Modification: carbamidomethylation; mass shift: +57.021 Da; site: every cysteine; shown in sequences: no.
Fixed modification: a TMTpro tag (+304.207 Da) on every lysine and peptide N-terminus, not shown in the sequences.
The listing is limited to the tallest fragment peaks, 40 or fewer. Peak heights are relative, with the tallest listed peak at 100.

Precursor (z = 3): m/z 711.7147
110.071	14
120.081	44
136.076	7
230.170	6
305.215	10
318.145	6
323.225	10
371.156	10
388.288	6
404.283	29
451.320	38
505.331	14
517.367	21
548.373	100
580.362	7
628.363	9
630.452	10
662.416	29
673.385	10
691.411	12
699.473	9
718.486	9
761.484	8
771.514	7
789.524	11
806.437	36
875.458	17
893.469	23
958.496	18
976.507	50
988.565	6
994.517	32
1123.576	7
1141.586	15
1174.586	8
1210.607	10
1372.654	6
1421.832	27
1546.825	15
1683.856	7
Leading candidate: VTWDSTFCAVNPK
Chance of being right: 99%
Modified residues: only the fixed ones
Calculated monoisotopic mass: 2132.1222 Da
Mass error: +0.1 ppm
Explained intensity: 66%
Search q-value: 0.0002
Measured neutral mass: 2132.122 Da
Residues whose order the peaks leave open: C8-A9
Fragment assignments: 120.08: imm F | 305.22: whole tag | 404.28: b1 | 451.32: y1 | 505.33: b2 | 548.37: y2 | 662.42: y3 | 691.41: b3 | 761.48: y4 | 806.44: b4 | 875.46: b5-H2O | 893.47: b5 | 976.51: b6-H2O | 994.52: b6 | 1123.58: b7-H2O | 1141.59: b7 | 1372.65: b9

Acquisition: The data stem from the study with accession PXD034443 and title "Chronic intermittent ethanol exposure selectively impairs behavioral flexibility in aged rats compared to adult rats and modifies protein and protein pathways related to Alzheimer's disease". The sample material stems from Rattus norvegicus. Proteolysis: trypsin. Instrument | Q Exactive HF.